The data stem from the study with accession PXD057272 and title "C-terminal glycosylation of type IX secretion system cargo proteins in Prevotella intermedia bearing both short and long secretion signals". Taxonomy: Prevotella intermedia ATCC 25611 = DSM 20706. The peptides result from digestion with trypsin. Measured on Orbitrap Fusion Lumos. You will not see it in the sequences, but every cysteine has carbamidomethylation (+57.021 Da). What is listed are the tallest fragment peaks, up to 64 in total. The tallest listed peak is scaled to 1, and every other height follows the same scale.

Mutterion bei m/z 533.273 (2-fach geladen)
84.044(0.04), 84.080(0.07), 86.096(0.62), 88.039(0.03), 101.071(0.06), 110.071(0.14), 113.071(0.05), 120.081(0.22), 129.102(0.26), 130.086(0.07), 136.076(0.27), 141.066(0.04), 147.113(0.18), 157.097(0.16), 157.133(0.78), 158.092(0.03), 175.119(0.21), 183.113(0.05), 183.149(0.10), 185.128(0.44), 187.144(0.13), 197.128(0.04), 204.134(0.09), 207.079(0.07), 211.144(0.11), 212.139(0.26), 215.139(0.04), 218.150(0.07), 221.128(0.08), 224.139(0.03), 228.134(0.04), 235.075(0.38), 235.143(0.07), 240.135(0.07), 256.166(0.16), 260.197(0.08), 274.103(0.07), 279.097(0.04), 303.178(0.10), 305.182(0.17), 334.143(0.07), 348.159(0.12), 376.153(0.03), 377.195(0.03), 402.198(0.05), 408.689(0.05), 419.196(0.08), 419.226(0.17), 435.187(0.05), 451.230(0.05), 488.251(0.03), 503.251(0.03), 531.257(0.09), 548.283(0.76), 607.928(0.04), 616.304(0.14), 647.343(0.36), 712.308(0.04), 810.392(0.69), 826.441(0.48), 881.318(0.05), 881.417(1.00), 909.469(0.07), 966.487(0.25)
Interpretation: ALAM(+31.99)VPFER - 0.90
Monoisotopic mass: 1064.5325 Da; Share of listed intensity explained: 48%
Peak identities: immonium E-H2O 84.04, immonium L/I 86.10, immonium F 120.08, a2 157.13, y1-NH3 158.09, y1 175.12, b2 185.13, int. VP 197.13, int. AM(+31.99)-CO 207.08, int. AM(+31.99) 235.08, b3 256.17, int. AM(+31.99)V 334.14, int. LAM(+31.99) 348.16, b4 419.20, y3 451.23, y4-NH3 531.26, y4 548.28, y7 881.42